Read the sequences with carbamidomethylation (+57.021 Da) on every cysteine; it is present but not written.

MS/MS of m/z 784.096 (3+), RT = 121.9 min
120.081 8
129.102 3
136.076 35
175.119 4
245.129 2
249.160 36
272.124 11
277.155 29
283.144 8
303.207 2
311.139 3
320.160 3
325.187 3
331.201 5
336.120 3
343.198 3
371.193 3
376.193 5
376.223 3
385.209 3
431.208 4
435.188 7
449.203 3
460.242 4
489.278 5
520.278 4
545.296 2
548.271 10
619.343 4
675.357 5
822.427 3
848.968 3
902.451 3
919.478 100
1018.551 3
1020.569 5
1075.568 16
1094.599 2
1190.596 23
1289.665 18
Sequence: YFATTSIVLFLNKKDVFSEK, probability 60%
Ion assignments: 120.081 = imm(F) | 129.102 = y1-H2O | 136.076 = imm(Y) | 283.144 = a2 | 311.139 = b2 | 1020.569 = y18++ | 1094.599 = y9

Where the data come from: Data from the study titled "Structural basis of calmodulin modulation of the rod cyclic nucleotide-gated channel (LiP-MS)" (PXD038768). Species of origin: Bos taurus. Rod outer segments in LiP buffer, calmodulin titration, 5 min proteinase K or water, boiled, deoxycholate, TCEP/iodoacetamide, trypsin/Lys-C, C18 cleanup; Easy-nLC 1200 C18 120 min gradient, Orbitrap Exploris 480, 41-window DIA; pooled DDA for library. Recorded for this sample: material: rod outer segment membranes. The digesting enzyme was trypsin. Precursors were fragmented using HCD; instrument: Orbitrap Exploris 480.